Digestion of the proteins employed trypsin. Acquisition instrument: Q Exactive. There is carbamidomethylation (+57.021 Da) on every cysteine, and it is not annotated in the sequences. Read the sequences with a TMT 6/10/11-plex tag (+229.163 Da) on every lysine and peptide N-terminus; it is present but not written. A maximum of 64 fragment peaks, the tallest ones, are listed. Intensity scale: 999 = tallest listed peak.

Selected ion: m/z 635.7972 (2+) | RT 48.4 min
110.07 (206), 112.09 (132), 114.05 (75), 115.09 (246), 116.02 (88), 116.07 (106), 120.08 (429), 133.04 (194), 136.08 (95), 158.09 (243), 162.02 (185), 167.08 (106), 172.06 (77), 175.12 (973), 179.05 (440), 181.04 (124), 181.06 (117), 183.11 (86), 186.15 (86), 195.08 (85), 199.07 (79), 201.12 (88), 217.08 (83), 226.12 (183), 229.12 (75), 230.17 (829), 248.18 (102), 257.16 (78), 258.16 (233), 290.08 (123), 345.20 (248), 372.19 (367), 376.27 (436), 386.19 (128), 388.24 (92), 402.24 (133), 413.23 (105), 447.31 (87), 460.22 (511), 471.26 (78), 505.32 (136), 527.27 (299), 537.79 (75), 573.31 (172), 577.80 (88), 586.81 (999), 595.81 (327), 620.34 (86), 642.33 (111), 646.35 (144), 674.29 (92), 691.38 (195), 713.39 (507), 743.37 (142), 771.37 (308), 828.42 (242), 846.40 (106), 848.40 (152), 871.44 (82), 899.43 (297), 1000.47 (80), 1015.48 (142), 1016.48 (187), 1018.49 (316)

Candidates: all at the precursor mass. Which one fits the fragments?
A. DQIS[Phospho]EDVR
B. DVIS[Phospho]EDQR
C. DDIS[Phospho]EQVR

Final answer: C, DDIS[Phospho]EQVR. Matched fragment ions of the b and y series: 2 for A, 2 for B and 5 for C.

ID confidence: confident, 99%
Fragment matches: 112.09 -> immonium R-NH3; 158.09 -> y1-NH3; 175.12 -> y1; 230.17 -> tag ion; 257.16 -> y2-NH3; 345.20 -> b1; 402.24 -> y3; 460.22 -> b2; 573.31 -> b3; 586.81 -> precursor-H3PO4^2; 642.33 -> b4-H3PO4; 713.39 -> y6-H3PO4; 771.37 -> b5-H3PO4; 828.42 -> y7-H3PO4; 899.43 -> b6-H3PO4